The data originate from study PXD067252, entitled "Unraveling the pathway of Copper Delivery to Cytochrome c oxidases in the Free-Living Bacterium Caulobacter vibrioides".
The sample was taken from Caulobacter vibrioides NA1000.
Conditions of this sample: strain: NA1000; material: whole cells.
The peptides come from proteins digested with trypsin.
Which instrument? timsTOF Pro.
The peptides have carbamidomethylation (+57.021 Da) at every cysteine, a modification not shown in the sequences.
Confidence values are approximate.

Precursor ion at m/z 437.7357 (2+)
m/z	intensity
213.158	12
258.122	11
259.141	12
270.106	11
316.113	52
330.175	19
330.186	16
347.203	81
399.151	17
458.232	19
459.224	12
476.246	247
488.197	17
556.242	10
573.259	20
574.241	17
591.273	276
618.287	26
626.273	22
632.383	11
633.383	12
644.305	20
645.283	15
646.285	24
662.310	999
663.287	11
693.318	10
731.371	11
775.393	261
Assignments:
mz,ion
662.310,y6
591.273,y5
775.393,y7
476.246,y4
347.203,y3
316.113,int(ADE)
644.305,y6-H2O
573.259,y5-H2O
458.232,y4-H2O
330.175,y3-NH3
574.241,y5-NH3
645.283,y6-NH3
213.158,b2
259.141,y2-NH3
459.224,y4-NH3
Ranking:
1. VLADEATR | almost certain
Theoretical neutral mass: 873.4556 Da
Precursor error: +1.4 ppm
Explained intensity: 91%
Cleavages seen: 5 of 7
Protein: Tyrosine--tRNA ligase (tyrS, B8GWL9)